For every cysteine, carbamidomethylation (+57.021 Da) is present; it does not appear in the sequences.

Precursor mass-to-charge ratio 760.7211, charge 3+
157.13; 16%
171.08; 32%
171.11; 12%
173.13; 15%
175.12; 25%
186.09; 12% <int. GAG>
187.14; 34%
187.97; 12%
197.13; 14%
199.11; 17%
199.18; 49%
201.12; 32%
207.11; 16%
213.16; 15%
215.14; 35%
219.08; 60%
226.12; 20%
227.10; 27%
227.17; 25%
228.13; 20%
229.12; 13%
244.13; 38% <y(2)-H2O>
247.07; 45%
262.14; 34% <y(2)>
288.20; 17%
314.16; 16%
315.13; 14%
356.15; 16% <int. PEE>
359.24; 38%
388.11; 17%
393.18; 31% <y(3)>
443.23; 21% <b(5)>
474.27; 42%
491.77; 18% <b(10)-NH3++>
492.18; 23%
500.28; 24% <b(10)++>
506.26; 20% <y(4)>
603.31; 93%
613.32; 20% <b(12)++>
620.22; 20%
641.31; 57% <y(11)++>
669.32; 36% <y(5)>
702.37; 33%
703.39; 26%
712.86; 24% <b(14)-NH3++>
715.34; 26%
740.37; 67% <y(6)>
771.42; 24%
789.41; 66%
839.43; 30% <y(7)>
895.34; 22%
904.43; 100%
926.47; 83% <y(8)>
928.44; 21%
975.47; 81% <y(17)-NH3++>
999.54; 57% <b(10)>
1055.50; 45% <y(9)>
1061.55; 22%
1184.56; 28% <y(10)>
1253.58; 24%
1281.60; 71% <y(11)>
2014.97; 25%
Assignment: KGAGEKVTLDPEESVAYIMDK (0.99)
Calculated monoisotopic mass: 2279.1355 Da; Mass error: +2.6 ppm; Organism: Anaerostipes caccae; Order not fixed by the main ion series: K1-E5, K6-D10, D20-K21

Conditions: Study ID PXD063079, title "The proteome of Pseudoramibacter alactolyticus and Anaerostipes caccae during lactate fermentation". Organisms in this study: Anaerostipes caccae and Pseudoramibacter alactolyticus. Conditions of this sample: material: cells; time: mid-exponential phase. Proteins were subjected to digestion with trypsin. Instrument: Q Exactive; fragmentation: HCD.